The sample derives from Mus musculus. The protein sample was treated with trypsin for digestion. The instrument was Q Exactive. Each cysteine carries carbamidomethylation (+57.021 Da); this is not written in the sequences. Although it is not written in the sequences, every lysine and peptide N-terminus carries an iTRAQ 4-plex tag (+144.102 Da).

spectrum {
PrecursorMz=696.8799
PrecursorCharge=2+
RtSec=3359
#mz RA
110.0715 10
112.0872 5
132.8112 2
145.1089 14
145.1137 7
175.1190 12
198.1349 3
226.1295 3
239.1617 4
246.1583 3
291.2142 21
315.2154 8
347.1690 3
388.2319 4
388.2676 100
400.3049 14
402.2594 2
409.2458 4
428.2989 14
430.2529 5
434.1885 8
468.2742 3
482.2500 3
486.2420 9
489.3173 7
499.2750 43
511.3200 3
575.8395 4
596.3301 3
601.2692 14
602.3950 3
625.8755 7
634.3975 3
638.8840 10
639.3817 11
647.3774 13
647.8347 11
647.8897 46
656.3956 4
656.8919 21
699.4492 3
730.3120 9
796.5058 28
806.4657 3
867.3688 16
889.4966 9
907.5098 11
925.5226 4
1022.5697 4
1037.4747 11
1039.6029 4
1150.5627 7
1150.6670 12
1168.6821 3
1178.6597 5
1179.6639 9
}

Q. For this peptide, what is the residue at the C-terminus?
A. K = lysine.

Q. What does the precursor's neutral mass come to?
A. 1391.745 Da, which is the difference m/z − 1.00728 multiplied by 2.

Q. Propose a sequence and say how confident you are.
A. ERS(ph)PPLTPK (99%)

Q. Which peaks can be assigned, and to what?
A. 291.2142 is y_1; 388.2676 is y_2; 489.3173 is y_3; 602.3950 is y_4; 699.4492 is y_5; 796.5058 is y_6; 482.2500 is y_7²⁺; 430.2529 is b_2; 511.3200 is y_8-H3PO4²⁺; 499.2750 is b_3-H3PO4; 596.3301 is b_4-H3PO4; 806.4657 is b_6-H3PO4; 907.5098 is b_7-H3PO4; 246.1583 is a_1; 402.2594 is a_2; 647.8897 is prec-H3PO4²⁺; 409.2458 is int(PPLT); 112.0872 is Imm-R-NH3; 145.1089 is cleaved tag

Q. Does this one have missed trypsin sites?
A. The missed-cleavage count is 1, with no cut after R2.